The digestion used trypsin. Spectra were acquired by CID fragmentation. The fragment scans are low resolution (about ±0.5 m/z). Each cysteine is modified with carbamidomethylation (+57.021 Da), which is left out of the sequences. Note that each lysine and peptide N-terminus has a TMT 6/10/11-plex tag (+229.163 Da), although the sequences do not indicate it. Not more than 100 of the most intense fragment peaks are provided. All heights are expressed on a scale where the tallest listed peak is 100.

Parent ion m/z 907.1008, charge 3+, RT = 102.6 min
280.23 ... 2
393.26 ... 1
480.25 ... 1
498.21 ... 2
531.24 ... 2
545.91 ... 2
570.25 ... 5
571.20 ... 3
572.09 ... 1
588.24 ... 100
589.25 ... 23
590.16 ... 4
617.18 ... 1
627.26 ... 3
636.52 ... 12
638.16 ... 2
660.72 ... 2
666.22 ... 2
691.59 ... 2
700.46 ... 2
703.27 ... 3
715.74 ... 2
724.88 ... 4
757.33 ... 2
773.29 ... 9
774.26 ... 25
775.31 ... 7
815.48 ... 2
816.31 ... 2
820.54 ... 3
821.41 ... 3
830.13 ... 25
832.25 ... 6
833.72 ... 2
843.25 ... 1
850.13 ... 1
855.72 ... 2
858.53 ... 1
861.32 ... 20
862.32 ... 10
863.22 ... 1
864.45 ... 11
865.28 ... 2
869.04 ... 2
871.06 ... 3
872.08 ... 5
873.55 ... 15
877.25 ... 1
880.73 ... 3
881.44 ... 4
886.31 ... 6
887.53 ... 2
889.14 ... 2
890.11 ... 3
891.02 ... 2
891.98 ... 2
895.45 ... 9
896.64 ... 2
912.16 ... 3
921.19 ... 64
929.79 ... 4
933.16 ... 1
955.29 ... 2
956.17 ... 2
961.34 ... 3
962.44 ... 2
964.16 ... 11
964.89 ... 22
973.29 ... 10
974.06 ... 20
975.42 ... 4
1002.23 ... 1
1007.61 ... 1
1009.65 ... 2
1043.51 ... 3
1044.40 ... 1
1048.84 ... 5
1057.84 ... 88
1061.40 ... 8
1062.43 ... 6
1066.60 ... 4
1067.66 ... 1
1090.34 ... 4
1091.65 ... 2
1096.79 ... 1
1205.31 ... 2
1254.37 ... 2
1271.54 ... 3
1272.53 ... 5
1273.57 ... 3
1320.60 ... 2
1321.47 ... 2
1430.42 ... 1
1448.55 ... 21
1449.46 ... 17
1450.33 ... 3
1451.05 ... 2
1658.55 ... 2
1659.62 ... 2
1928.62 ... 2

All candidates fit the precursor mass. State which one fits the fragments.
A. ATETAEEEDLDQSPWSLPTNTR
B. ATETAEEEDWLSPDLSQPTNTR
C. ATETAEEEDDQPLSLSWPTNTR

C = ATETAEEEDDQPLSLSWPTNTR.

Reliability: 99%
Assignments: 570.25: y5-H2O, 588.24: y5, 589.25: y5 M+1, 627.26: y11-H2O²⁺, 636.52: y11²⁺, 703.27: b5, 724.88: b11²⁺, 773.29: b12²⁺, 774.26: y6, 775.31: y6 M+1, 830.13: b13²⁺, 832.25: b6, 861.32: y7, 862.32: y7 M+1, 864.45: b14-H2O²⁺, 873.55: b14²⁺, 921.19: b15-H2O²⁺, 929.79: b15²⁺, 961.34: b7, 962.44: b7 M+1, 964.16: b16-H2O²⁺, 973.29: b16²⁺, 1043.51: y9-H2O, 1044.40: y9-H2O M+1, 1057.84: b17-H2O²⁺, 1061.40: y9, 1066.60: b17²⁺, 1090.34: b8, 1205.31: b9, 1271.54: y11, 1320.60: b10, 1321.47: b10 M+1, 1448.55: b11, 1449.46: b11 M+1